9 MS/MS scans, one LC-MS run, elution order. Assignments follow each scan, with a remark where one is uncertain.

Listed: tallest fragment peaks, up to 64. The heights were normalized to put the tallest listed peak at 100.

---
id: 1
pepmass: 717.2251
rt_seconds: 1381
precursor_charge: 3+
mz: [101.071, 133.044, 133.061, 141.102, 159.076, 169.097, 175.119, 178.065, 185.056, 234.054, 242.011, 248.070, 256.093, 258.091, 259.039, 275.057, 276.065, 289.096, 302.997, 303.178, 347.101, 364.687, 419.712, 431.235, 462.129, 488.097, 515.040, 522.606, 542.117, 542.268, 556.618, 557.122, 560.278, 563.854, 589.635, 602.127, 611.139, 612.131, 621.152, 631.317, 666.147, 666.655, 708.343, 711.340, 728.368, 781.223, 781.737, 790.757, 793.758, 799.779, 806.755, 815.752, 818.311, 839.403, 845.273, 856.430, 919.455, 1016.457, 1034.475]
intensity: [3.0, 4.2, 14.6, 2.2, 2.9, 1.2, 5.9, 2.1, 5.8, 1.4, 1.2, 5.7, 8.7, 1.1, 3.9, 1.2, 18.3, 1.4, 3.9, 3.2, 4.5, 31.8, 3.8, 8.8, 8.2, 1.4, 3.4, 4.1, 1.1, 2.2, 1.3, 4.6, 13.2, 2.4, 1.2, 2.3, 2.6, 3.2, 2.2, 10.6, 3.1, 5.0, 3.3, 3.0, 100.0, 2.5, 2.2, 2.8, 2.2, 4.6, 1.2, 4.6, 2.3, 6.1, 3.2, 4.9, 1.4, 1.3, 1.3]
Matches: no reliable match
Neutral mass: 2148.653 Da

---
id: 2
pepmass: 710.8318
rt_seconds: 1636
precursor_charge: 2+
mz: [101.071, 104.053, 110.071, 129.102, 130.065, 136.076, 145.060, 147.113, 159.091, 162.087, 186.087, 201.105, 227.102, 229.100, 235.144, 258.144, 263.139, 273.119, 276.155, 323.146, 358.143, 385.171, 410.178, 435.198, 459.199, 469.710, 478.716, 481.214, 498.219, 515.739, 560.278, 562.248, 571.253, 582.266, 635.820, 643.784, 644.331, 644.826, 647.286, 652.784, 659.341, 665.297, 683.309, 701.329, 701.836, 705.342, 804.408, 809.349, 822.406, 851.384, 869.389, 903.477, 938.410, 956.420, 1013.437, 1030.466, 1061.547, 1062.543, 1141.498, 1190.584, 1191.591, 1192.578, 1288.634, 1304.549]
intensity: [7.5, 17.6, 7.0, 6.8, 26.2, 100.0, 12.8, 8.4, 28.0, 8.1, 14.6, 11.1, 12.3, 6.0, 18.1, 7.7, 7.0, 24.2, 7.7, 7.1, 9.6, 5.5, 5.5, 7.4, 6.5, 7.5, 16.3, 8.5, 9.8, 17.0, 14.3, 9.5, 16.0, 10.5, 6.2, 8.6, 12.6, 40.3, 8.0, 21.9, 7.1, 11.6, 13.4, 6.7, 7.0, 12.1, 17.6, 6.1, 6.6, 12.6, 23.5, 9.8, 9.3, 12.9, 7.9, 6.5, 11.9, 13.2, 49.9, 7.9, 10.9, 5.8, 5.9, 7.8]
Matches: not identified
Neutral mass: 1419.649 Da
Some peaks fit a peptide that may have been co-isolated: MPEGTVVSNVEEK, charge 2, m/z 709.84; its peaks: 147.113 is y1; 229.100 is b2; 276.155 is y2; 358.143 is b3; 705.342 is y6; 804.408 is y7; 903.477 is y8; 1061.547 is y10; 1190.584 is y11

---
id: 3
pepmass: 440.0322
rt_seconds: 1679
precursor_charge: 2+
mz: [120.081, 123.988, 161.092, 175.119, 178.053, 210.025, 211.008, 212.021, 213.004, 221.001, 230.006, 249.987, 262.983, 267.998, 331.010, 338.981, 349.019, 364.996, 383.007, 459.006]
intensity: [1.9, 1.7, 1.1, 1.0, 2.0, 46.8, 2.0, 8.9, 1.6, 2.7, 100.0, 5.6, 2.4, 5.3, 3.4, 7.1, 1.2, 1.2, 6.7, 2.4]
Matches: no confident match
Neutral mass: 878.050 Da

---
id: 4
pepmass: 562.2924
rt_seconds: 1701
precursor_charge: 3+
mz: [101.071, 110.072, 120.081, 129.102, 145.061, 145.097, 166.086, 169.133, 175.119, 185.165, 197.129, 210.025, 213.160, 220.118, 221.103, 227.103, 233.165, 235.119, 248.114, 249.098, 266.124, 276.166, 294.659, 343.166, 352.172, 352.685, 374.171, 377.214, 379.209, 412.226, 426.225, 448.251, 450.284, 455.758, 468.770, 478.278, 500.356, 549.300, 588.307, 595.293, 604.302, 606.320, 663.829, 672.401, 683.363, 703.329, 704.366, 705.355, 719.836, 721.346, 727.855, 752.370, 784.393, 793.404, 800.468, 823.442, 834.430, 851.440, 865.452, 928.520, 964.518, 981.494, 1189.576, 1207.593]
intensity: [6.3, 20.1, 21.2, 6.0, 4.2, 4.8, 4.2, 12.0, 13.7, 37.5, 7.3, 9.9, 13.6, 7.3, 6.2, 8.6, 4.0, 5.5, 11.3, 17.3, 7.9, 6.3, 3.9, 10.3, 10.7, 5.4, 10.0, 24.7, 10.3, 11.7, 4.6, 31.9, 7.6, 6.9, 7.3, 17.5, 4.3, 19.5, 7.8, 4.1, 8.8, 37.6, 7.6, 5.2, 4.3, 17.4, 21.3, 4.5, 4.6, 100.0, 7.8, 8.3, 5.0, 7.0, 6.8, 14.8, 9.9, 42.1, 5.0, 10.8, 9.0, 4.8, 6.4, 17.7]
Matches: unidentified
Neutral mass: 1683.855 Da

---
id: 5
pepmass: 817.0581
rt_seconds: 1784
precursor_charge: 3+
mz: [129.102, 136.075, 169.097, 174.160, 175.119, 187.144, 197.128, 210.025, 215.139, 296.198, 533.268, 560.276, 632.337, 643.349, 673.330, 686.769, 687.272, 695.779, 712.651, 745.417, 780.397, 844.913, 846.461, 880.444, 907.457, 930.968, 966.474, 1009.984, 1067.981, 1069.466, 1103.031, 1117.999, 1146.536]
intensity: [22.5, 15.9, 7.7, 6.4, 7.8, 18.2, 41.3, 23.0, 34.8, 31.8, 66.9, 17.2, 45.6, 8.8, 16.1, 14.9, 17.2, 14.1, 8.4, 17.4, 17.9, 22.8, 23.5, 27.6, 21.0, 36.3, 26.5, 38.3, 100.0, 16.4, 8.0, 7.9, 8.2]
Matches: none found
Neutral mass: 2448.152 Da

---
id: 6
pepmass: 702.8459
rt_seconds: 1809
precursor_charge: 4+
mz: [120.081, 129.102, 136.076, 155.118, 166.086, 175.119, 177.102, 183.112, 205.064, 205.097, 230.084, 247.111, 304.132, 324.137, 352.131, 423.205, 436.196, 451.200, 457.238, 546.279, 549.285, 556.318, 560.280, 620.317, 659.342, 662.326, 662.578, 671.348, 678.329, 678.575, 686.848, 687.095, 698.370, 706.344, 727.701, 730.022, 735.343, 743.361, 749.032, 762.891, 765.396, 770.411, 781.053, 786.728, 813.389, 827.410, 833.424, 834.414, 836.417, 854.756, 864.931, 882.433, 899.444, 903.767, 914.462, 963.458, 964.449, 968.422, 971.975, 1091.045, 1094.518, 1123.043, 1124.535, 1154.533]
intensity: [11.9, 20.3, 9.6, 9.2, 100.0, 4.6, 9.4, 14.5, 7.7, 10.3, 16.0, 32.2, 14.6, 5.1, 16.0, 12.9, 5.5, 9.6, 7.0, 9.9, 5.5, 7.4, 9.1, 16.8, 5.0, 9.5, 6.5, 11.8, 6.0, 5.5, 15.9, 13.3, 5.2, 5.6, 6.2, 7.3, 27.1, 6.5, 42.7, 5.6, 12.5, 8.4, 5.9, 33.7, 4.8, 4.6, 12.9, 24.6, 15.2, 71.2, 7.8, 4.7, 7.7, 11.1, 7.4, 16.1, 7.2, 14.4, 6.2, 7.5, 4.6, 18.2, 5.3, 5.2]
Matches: no peptide assigned
Neutral mass: 2807.354 Da

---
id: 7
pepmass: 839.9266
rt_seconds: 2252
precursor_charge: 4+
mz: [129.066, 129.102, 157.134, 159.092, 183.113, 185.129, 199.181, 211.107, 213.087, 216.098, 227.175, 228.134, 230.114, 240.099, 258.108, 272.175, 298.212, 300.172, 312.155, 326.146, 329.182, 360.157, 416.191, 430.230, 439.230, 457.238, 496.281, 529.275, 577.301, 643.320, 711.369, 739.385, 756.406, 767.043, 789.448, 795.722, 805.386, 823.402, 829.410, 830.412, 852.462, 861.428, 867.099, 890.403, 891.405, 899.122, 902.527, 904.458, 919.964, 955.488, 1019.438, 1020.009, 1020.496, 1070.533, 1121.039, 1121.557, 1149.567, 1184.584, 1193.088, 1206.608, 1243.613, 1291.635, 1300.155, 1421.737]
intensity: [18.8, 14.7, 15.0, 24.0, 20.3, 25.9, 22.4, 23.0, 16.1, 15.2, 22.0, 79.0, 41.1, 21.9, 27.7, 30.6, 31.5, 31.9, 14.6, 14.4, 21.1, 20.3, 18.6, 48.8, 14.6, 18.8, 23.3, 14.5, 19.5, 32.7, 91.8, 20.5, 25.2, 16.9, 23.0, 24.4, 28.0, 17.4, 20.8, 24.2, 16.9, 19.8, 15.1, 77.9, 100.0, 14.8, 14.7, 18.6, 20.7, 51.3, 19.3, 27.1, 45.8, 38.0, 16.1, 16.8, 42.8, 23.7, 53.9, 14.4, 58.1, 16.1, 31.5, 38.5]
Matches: no confident match
Neutral mass: 3355.677 Da

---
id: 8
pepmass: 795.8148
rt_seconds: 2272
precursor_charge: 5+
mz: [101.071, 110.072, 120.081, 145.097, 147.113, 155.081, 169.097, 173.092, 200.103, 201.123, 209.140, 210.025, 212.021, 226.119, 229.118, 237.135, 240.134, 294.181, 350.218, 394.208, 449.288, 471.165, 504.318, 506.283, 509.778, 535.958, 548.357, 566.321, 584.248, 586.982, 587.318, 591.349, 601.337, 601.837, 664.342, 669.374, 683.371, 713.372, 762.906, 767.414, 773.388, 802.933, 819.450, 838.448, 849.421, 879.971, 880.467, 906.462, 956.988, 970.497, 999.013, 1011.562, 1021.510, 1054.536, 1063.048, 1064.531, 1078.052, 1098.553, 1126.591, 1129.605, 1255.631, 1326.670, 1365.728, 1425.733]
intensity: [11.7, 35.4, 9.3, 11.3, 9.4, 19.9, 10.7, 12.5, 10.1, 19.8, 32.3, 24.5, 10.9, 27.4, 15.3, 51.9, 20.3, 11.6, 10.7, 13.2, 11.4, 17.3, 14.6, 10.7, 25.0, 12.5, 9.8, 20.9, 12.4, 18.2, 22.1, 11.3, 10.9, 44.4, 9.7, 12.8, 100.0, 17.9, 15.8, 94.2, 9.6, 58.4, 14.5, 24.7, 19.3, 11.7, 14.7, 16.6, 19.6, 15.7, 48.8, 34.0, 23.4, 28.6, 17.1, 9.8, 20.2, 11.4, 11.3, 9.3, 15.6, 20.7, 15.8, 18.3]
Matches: no peptide assigned
Neutral mass: 3974.038 Da

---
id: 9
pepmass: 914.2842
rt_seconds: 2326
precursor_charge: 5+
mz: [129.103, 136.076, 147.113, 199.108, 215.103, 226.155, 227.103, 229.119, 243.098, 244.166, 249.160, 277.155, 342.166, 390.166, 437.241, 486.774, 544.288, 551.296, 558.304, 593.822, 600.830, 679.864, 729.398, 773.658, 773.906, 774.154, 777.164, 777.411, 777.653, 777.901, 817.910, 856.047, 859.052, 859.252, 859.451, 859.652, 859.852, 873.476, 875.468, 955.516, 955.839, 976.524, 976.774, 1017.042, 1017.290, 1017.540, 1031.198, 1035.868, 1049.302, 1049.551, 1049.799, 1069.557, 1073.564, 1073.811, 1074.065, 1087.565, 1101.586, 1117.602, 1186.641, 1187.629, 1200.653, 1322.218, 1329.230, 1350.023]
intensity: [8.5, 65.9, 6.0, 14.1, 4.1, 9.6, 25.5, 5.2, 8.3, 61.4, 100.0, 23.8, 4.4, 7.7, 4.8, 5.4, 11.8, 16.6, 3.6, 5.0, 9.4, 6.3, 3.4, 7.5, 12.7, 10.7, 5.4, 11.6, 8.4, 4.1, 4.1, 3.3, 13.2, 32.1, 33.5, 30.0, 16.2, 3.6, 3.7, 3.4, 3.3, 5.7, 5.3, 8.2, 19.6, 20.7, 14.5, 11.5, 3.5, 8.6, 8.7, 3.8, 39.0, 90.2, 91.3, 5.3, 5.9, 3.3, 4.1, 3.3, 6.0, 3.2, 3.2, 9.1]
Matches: no confident match
Neutral mass: 4566.385 Da

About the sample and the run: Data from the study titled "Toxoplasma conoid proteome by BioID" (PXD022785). Species: Toxoplasma gondii RH. Sample details: strain: RH Δku80 TATi; material: tachyzoites; treatment: biotin; dose: 150 µM; time: 24 h; medium: ED1 medium in human foreskin fibroblasts; extract: streptavidin pulldown. Digestion protease: trypsin. Data acquired on Q Exactive.